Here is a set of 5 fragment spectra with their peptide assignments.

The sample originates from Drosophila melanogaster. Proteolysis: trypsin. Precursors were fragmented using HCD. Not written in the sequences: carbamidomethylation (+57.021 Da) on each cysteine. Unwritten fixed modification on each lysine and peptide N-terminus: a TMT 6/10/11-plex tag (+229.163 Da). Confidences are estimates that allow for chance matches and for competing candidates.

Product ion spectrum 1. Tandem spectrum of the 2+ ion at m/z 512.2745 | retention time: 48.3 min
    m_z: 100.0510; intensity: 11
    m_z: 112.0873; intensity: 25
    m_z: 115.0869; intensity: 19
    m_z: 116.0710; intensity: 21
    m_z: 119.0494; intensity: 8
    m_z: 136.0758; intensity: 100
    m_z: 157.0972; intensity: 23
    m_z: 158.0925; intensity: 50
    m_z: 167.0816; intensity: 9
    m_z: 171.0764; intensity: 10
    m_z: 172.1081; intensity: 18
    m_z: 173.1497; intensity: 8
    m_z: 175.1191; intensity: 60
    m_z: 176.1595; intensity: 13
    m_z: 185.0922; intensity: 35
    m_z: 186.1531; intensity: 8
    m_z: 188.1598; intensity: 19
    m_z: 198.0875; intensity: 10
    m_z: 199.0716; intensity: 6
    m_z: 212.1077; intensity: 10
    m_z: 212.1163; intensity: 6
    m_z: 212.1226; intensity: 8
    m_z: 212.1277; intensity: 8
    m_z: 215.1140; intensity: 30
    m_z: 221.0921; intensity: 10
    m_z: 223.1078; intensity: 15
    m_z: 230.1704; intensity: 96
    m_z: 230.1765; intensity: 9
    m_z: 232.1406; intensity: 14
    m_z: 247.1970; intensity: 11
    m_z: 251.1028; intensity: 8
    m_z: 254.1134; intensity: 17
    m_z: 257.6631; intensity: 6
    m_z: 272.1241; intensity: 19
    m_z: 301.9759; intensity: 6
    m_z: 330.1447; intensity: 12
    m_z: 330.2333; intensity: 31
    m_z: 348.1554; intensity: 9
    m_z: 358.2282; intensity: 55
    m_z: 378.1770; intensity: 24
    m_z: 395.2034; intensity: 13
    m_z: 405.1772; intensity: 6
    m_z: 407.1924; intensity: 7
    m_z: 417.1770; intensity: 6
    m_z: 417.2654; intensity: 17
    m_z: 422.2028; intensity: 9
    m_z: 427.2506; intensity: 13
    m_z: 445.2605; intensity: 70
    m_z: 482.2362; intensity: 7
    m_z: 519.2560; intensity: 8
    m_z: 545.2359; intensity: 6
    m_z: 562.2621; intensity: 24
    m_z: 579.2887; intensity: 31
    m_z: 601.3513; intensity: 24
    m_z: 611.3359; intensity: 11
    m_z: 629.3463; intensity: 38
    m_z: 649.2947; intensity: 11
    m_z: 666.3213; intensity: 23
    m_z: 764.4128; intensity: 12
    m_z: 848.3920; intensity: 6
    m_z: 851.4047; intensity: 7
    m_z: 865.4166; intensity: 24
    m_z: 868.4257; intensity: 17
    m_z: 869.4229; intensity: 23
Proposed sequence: QSPSYGR - firm, 99%
Formula: C41[13C]4H71N12[15N]O14
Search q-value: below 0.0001
Organism: Homo sapiens
Order not fixed by the main ion series: none
Labelled peaks: immonium R-17 = 112.09; immonium Y = 136.08; internal SP-28 = 157.10; y1-17 = 158.09; internal SP-18 = 167.08; y1 = 175.12; internal SP = 185.09; y2-17 = 215.11; internal YG = 221.09; internal SY-28 = 223.11; cleaved tag = 230.17; y2 = 232.14; internal SY = 251.10; internal SPS-18 = 254.11; internal SPS = 272.12; internal PSY-18 = 330.14; a1 = 330.23; internal PSY = 348.16; b1 = 358.23; y3-17 = 378.18; y3 = 395.20; internal PSYG = 405.18; a2 = 417.27; b2-18 = 427.25; b2 = 445.26; y4 = 482.24; y5-17 = 562.26; y5 = 579.29; a4 = 601.35; b4-18 = 611.34; b4 = 629.35; y6-17 = 649.29; y6 = 666.32

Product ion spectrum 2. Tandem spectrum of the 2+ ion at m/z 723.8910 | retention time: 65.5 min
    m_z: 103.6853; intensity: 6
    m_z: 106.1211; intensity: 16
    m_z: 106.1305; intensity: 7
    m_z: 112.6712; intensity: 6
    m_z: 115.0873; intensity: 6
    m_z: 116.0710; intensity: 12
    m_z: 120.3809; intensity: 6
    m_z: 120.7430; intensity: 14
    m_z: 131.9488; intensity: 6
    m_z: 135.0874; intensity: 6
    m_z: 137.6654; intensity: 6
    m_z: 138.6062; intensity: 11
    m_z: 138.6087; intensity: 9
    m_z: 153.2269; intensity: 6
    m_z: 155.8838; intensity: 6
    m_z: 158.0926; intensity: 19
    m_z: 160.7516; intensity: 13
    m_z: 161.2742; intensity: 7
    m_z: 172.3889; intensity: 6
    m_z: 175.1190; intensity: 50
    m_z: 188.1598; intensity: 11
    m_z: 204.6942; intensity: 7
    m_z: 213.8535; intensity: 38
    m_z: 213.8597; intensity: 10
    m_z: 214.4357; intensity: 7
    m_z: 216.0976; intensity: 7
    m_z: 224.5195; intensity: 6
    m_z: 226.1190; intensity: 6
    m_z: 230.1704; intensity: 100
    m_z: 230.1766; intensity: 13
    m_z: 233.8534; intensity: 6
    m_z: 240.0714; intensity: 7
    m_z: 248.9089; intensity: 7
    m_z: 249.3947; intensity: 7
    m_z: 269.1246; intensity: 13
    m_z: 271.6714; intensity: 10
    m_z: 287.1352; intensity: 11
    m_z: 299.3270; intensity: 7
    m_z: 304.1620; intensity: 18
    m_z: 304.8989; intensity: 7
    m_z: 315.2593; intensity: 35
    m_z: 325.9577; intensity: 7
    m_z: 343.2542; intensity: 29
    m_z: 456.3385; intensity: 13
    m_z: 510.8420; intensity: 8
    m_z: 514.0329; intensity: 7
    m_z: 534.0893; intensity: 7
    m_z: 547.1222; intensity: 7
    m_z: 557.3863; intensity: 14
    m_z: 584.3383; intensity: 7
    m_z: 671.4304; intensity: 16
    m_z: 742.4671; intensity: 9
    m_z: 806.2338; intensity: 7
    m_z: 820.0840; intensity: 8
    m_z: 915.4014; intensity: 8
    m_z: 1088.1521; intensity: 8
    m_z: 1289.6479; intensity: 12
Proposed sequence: LLTNAASNEER - firm, 99%
Formula: C57[13C]4H104N17[15N]O22
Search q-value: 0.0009
Organism: Drosophila melanogaster
Order not fixed by the main ion series: A6-E9
Labelled peaks: y1-17 = 158.09; y1 = 175.12; cleaved tag = 230.17; y2-17 = 287.14; y2 = 304.16; a1 = 315.26; b1 = 343.25; b2 = 456.34; b3 = 557.39; b4 = 671.43; b5 = 742.47

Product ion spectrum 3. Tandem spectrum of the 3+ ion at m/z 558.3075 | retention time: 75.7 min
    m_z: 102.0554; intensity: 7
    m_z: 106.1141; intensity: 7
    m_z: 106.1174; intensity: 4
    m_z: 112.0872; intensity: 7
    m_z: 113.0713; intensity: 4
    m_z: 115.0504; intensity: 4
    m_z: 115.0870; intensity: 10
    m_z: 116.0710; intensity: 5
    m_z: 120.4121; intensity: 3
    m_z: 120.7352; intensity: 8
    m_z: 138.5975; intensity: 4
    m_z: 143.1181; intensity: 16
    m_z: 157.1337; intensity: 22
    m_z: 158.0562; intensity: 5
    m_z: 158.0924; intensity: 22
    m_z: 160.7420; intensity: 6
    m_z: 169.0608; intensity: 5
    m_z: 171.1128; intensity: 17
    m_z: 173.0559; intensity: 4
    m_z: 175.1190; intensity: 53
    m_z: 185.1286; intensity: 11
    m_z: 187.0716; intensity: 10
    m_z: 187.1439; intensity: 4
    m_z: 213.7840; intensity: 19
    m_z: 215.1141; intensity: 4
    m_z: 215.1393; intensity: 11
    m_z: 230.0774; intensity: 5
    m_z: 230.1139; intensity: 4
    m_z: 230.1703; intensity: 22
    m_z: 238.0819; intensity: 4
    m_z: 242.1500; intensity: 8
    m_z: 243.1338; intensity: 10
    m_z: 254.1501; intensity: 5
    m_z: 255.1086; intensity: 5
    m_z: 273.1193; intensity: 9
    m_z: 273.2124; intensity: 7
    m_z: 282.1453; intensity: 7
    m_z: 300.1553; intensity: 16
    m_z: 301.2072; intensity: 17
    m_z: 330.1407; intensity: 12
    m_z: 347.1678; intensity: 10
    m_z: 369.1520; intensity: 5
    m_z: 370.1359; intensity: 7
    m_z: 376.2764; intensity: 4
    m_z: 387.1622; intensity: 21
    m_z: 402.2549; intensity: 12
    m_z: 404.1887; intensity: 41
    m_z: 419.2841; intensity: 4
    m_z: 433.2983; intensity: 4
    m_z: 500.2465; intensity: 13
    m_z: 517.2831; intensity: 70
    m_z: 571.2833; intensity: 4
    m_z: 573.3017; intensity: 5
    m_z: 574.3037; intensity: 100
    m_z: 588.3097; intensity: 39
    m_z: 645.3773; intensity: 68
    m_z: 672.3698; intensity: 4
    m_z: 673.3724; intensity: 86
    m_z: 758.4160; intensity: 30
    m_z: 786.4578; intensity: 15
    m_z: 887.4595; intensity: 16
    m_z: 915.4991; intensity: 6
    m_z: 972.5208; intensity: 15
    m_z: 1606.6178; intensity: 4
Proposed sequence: ATDGVIEGIAIGGDR - firm, 99%
Formula: C68[13C]4H122N19[15N]O25
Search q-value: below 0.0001
Order not fixed by the main ion series: A10-I11, G13-D14
Labelled peaks: immonium E = 102.06; immonium R-17 = 112.09; internal GG = 115.05; internal GI-28 = 143.12; internal IA-28 = 157.13; y1-17 = 158.09; internal EG-18 = 169.06; internal GI = 171.11; internal DG = 173.06; y1 = 175.12; internal IA = 185.13; internal EG = 187.07; internal IE-28 = 215.14; internal GGD = 230.08; cleaved tag = 230.17; internal GIA = 242.15; internal IE = 243.13; y2-17 = 273.12; a1 = 273.21; internal IEG-18 = 282.15; internal IEG = 300.16; b1 = 301.21; y3-17 = 330.14; y3 = 347.17; y4-17 = 387.16; b2 = 402.25; y4 = 404.19; y5-17 = 500.25; b3 = 517.28; y6-17 = 571.28; b4 = 574.30; y6 = 588.31; a5 = 645.38; b5 = 673.37; y8 = 758.42; b6 = 786.46; y9 = 887.46; b7 = 915.50; b8 = 972.52

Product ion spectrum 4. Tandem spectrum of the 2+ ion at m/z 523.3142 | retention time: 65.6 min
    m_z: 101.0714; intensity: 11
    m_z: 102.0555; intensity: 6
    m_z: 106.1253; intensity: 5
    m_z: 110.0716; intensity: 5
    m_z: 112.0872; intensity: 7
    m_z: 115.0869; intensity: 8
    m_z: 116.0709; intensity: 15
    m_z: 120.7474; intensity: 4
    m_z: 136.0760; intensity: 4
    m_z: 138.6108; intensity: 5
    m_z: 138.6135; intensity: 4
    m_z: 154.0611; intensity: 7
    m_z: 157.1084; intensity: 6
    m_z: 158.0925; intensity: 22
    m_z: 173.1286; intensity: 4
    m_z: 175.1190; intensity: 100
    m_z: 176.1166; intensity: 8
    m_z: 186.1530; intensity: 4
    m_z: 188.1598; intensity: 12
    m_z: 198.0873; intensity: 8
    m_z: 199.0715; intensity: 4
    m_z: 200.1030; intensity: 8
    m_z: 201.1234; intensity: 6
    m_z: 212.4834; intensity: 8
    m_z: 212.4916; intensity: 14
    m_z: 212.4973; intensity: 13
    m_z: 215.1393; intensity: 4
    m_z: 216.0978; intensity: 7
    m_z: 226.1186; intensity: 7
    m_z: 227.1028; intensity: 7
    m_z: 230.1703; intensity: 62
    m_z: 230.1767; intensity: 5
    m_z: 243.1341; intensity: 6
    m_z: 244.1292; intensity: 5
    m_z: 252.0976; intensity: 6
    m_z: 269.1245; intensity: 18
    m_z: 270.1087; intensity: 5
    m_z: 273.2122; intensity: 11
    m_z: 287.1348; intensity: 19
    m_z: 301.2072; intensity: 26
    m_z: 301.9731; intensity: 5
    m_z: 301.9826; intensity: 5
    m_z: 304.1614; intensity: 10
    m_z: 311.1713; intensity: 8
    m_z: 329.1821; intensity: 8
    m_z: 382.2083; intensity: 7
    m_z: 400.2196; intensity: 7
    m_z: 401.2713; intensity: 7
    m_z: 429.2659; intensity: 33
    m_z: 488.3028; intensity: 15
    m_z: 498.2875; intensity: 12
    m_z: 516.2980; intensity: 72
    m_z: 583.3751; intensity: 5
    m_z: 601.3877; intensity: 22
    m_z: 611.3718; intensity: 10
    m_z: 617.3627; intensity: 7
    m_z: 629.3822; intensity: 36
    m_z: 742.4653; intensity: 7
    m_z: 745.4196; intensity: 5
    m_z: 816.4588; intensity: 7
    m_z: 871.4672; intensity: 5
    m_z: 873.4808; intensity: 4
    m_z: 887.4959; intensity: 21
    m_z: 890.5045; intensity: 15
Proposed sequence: AQSLLER - firm, 99%
Formula: C42[13C]4H81N12[15N]O14
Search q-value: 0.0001
Organism: Drosophila melanogaster
Order not fixed by the main ion series: none
Labelled peaks: immonium Q = 101.07; immonium E = 102.06; immonium R-17 = 112.09; y1-18 = 157.11; y1-17 = 158.09; internal SL-28 = 173.13; y1 = 175.12; internal QS-18 = 198.09; internal SL = 201.12; internal LE-28 = 215.14; internal QS = 216.10; cleaved tag = 230.17; internal LE = 243.13; a1 = 273.21; y2-17 = 287.13; b1 = 301.21; y2 = 304.16; internal QSL-18 = 311.17; internal QSL = 329.18; y3-17 = 400.22; a2 = 401.27; b2 = 429.27; a3 = 488.30; b3-18 = 498.29; b3 = 516.30; a4 = 601.39; b4-18 = 611.37; y5 = 617.36; b4 = 629.38; b5 = 742.47; y6 = 745.42

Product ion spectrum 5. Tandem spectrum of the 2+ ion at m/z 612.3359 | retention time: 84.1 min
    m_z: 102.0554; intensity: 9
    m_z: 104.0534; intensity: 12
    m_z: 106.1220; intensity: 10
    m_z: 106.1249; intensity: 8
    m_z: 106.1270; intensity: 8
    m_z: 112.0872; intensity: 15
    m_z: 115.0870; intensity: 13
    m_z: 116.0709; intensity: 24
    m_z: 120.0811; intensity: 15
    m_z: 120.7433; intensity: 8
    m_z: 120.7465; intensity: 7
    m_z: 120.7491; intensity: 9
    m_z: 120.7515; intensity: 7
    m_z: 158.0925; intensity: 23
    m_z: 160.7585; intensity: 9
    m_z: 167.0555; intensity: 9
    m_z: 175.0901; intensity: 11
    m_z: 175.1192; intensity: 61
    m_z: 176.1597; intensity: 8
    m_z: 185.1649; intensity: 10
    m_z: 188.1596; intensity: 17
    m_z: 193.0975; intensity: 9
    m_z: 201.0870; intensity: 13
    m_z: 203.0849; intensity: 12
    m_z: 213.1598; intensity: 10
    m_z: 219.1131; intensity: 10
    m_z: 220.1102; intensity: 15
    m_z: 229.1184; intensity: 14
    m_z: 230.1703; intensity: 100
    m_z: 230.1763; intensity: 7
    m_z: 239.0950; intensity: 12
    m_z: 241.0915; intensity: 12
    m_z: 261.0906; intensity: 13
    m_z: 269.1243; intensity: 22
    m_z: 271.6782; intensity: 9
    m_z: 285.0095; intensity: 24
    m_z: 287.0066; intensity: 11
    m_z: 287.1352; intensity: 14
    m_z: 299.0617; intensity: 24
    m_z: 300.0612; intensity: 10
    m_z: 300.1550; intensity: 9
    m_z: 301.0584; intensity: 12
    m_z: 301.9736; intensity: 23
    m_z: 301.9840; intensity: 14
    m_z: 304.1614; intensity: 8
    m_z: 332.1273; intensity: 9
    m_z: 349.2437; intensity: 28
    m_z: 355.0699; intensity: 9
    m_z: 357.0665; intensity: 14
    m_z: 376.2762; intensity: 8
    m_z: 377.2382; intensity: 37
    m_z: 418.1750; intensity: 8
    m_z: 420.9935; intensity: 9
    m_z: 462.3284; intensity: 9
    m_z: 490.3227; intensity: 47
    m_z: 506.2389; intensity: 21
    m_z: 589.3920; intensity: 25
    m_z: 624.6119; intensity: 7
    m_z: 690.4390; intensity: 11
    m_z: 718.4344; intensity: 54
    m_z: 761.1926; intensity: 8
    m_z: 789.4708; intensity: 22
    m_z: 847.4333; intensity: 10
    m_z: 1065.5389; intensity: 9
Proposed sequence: FLVEAMER - firm, 99%
Formula: C52[13C]4H91N12[15N]O15S
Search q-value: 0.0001
Organism: Drosophila melanogaster
Order not fixed by the main ion series: none
Labelled peaks: immonium E = 102.06; immonium M = 104.05; immonium R-17 = 112.09; immonium F = 120.08; y1-17 = 158.09; y1 = 175.12; cleaved tag = 230.17; y2-17 = 287.14; internal VEA = 300.16; y2 = 304.16; internal EAM = 332.13; a1 = 349.24; b1 = 377.24; y3-17 = 418.18; a2 = 462.33; b2 = 490.32; y4 = 506.24; b3 = 589.39; a4 = 690.44; b4 = 718.43; b5 = 789.47; y7 = 847.43